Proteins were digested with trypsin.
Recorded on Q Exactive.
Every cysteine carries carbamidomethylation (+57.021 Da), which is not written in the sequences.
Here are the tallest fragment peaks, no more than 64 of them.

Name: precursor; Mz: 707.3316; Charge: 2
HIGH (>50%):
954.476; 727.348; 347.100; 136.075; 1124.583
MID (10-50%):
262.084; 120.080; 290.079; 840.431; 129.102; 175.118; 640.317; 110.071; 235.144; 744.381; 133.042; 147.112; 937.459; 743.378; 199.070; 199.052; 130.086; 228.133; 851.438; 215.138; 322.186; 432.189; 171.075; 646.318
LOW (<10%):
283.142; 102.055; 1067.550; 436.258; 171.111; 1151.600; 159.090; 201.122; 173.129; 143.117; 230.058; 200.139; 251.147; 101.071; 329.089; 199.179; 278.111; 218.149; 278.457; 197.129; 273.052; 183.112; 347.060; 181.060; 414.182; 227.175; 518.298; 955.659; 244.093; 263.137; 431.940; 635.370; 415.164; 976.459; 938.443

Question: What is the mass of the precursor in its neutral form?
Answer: It is 1412.649 Da, since (m/z − 1.00728) × 2 gives that value.

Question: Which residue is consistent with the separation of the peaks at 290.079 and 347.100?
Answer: That is a gap of 57.021, so it matches glycine (G) (residue mass 57.021).

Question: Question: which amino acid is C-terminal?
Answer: The residue is arginine (R).

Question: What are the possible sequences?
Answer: CEGINISGNFFR (confidence 0.99)

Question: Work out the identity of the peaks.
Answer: immonium E = 102.055, immonium F = 120.080, a1 = 133.042, int GI-28 = 143.117, int GI = 171.111, int IS-28 = 173.129, y1 = 175.118, int IS-18 = 183.112, int IN-28 = 200.139, int IS = 201.122, int IN = 228.133, a2 = 262.084, b2 = 290.079, y2 = 322.186, b3-18 = 329.089, b3 = 347.100, y5 = 640.317, y6 = 727.348, y7 = 840.431, y8 = 954.476, y9 = 1067.550, y10 = 1124.583